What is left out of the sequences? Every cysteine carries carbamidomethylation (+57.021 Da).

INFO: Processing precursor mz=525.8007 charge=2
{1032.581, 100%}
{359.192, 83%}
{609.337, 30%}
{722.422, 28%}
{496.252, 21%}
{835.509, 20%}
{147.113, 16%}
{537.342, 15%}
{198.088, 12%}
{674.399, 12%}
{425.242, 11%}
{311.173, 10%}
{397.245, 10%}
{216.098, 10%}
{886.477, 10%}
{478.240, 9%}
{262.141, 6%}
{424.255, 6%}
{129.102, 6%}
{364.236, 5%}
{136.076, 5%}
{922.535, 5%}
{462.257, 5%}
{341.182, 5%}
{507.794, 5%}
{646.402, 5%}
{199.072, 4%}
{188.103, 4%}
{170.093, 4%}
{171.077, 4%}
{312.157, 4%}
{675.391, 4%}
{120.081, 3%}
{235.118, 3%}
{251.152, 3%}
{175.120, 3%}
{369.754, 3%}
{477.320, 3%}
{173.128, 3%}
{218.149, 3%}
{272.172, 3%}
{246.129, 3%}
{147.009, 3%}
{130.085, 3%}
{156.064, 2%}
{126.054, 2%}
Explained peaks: 147.113 -> y(1); 262.141 -> y(2); 359.192 -> y(3); 496.252 -> y(4); 609.337 -> y(5); 722.422 -> y(6); 835.509 -> y(7); 922.535 -> y(8); 216.098 -> b(2); 129.102 -> y(1)-H2O; 130.085 -> y(1)-NH3; 341.182 -> y(3)-H2O; 478.240 -> y(4)-H2O; 198.088 -> b(2)-H2O; 199.072 -> b(2)-NH3; 311.173 -> b(3)-H2O; 312.157 -> b(3)-NH3; 424.255 -> b(4)-H2O; 425.242 -> b(4)-NH3; 537.342 -> b(5)-H2O; 674.399 -> b(6)-H2O; 675.391 -> b(6)-NH3; 886.477 -> b(8)-H2O; 188.103 -> a(2); 235.118 -> int(HP); 251.152 -> int(LH); 364.236 -> int(ILH); 477.320 -> int(LILH)
Rank 1: QSLILHPDK (confidence 0.99)
Modified residues: none | Precursor mass error: -0.1 ppm | Intensity explained: 68% | Order taken from the database: none

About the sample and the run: Organisms in this study: Spodoptera frugiperda and Trichoplusia ni. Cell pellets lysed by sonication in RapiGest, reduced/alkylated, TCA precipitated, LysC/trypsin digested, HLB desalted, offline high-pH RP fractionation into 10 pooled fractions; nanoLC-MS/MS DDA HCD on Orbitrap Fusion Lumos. Experimental condition: strain: High Five; material: cells; extract: tryptic peptides, high pH reversed-phase prefractionated; method: MaxQuant Andromeda peak list, HCD FTMS. Proteins were subjected to digestion with trypsin. The peak lists were processed by MaxQuant, which moves fragments of known charge to their 1+ m/z.